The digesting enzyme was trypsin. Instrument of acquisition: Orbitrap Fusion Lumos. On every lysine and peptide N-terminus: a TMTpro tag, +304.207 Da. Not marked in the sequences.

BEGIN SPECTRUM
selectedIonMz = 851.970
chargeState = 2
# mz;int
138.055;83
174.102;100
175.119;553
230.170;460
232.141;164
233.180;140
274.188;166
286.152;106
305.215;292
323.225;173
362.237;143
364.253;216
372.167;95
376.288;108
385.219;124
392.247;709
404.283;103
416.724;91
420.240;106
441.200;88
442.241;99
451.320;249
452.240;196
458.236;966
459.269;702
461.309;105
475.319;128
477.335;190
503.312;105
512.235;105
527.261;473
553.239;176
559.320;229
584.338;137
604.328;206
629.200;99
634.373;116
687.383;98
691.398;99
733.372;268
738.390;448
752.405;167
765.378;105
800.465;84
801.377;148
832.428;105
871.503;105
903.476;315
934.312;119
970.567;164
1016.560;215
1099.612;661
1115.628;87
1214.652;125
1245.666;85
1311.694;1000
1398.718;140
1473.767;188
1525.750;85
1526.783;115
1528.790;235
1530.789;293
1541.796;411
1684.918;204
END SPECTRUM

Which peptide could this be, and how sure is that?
{"SPDEVALVEGVQR": 0.99}

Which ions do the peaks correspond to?
- y1, 175.119
- y2-NH3, 286.152
- whole tag, 305.215
- a1, 364.253
- y3-NH3, 385.219
- b1, 392.247
- int PDEV, 441.200
- y4-NH3, 442.241
- y4, 459.269
- a2, 461.309
- int PDEVA, 512.235
- b3, 604.328
- y6, 687.383
- b4, 733.372
- y7, 800.465
- b5, 832.428
- y8, 871.503
- b6, 903.476
- y9, 970.567
- b7, 1016.560
- y10, 1099.612
- b8, 1115.628
- y11, 1214.652
- y12, 1311.694

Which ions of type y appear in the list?
y1, y4, y6, y7, y8, y9, y10, y11 and y12.

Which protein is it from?
Phospholipid-transporting ATPase IH (Atp11a, P98197), residues 510 to 522 (shared; other genes: 1).

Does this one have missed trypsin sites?
Count: 0.